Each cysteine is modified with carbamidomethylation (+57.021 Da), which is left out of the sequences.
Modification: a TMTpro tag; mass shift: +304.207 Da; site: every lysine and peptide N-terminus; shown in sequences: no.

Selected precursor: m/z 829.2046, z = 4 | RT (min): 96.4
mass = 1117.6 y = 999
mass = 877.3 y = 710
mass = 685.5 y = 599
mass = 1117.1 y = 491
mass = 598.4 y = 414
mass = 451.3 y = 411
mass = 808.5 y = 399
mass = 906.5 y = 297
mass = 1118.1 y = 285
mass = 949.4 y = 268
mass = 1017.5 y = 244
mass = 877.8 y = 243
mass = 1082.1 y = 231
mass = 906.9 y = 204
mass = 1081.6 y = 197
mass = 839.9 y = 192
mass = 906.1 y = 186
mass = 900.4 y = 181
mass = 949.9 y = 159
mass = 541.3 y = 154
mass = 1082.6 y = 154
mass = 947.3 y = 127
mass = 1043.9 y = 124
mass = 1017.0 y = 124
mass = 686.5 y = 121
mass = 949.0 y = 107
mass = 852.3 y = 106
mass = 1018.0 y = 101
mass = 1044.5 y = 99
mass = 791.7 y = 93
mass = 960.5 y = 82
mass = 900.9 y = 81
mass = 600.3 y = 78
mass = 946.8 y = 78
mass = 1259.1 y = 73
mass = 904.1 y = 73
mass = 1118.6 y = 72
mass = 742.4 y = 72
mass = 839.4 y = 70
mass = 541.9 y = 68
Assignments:
451.3 → y(1)
541.3 → y(7)++
598.4 → y(2)
685.5 → y(3)
686.5 → y(3) iso1
904.1 → b(14)++
960.5 → b(15)++
1017.5 → b(16)++
1082.1 → b(17)++ or y(17)++
1117.1 → b(18)++
1259.1 → b(21)++
Ranked matches:
  GSNLEFSLGYSHPILIEAPEGISFK [90%]
Mods: only the fixed ones; Monoisotopic mass: 3312.7891 Da; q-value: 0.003; Protein's organism: Streptomyces formicae; Order taken from the database: G1-I14, E17-A18, P19-G21

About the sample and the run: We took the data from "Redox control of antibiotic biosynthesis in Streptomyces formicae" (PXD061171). This one is from Streptomyces formicae. Conditions of this sample: material: whole-cell biomass; medium: SFM agar; time: 5 days growth. Proteolytic enzyme: trypsin. Mass spectrometer Orbitrap Eclipse, fragmentation CID. Fragment masses are of low resolution, good to about 0.5 m/z.